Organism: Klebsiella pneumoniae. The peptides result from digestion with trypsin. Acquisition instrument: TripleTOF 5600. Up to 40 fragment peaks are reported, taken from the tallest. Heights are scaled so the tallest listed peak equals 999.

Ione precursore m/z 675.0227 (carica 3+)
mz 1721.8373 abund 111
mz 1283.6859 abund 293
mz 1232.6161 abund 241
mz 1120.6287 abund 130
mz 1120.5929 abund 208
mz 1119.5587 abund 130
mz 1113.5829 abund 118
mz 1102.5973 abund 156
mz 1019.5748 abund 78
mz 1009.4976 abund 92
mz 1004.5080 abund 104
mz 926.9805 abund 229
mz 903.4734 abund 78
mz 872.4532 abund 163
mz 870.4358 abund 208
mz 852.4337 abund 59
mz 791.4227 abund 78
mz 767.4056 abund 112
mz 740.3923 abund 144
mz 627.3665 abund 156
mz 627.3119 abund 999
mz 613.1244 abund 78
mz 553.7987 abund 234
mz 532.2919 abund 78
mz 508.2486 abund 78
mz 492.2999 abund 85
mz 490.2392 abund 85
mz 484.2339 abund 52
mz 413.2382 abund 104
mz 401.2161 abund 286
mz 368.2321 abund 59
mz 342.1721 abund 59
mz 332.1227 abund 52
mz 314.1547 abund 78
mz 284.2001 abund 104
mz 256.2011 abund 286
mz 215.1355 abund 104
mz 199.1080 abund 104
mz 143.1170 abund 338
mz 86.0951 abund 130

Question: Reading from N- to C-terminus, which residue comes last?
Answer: It is arginine (R).

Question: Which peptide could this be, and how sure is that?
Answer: [+57.0215]-IIELAGHLDTYIPEPER (85%)

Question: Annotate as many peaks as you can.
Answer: {"y3+": 401.2161, "y5+": 627.3119, "y5++": 314.1547, "y6+": 740.3923, "y7+": 903.4734, "y8+": 1004.5080, "y10+": 1232.6161, "y15++": 870.4358, "y16++": 926.9805, "b2+": 284.2001, "b3+": 413.2382, "b10+": 1120.5929, "b11+": 1283.6859, "y15-H2O+": 1721.8373, "b10-H2O+": 1102.5973, "a1+": 143.1170, "a2+": 256.2011, "imm L/I": 86.0951}

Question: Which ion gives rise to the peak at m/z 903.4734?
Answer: m/z: 903.4734 | Ion: y7+ | Description: the last 7 residues (YIPEPER), charge 1+

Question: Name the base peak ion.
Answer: m/z 627.3119 corresponds to y5+, i.e. the last 5 residues (PEPER), charge 1+.